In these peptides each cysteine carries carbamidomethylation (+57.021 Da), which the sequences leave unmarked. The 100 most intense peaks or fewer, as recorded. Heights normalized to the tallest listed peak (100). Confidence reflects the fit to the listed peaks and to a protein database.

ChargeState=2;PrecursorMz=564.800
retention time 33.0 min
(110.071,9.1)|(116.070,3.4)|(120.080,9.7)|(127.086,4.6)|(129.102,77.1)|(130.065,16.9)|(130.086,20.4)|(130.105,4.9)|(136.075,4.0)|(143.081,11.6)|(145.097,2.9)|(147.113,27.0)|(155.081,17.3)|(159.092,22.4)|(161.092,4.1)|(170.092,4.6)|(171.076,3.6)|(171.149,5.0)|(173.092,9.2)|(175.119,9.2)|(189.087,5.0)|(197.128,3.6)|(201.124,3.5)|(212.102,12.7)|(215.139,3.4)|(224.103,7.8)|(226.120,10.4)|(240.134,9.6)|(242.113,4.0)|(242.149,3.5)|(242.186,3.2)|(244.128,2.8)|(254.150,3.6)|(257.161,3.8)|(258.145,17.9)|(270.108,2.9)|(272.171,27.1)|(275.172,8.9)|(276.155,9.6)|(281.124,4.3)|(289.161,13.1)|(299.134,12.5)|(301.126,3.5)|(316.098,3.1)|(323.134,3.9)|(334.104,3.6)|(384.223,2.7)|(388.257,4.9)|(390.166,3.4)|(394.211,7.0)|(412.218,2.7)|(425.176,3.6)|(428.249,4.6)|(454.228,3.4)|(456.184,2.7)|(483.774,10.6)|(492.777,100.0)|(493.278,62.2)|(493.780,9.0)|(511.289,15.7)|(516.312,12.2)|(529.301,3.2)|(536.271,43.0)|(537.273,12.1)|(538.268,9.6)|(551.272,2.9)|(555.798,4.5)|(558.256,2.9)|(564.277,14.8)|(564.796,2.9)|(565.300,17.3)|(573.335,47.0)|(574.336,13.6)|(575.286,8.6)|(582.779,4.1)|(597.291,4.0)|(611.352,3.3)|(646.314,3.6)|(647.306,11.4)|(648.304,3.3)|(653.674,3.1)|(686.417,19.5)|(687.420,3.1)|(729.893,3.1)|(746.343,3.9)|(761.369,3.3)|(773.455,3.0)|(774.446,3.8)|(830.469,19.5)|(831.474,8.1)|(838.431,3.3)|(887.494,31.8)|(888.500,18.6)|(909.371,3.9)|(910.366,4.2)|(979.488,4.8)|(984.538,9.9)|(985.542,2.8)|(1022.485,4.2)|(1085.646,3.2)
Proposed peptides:
#1 GSPGGSLGGALQK, probability 90%
Monoisotopic mass: 1127.5935 Da; Share of listed intensity explained: 59%; Bond coverage: 10 of 12; Protein: Inversin (INVS, Q9Y283); Species: Homo sapiens; Order not fixed by the main ion series: G1-S2, G9-A10
Ion assignments:
492.777	y11 2+
129.102	y1-H2O
493.278	y11 2+ isotope
573.335	y6
887.494	y10
147.113	y1
130.086	y1-NH3
830.469	y9
686.417	y7
888.500	y10 isotope
258.145	y2-NH3
155.081	internal PG
574.336	y6 isotope
212.102	internal PGG
299.134	b4
516.312	y5
483.774	y11-H2O 2+
984.538	y11
538.268	b7-H2O
493.780	y11 2+ 2nd isotope
275.172	y2
831.474	y9 isotope
224.103	b3-H2O
388.257	y3
130.105	y1-H2O isotope
127.086	internal PG-CO
555.798	precursor-H2O 2+
281.124	b4-H2O
242.113	b3
257.161	y2-H2O
425.176	b6-H2O
242.149	internal LQ
201.124	internal SL
687.420	y7 isotope
773.455	y8
985.542	y11 isotope
412.218	internal PGGSL

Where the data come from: The sample was taken from Homo sapiens. The protease here was trypsin. Ions fragmented via HCD.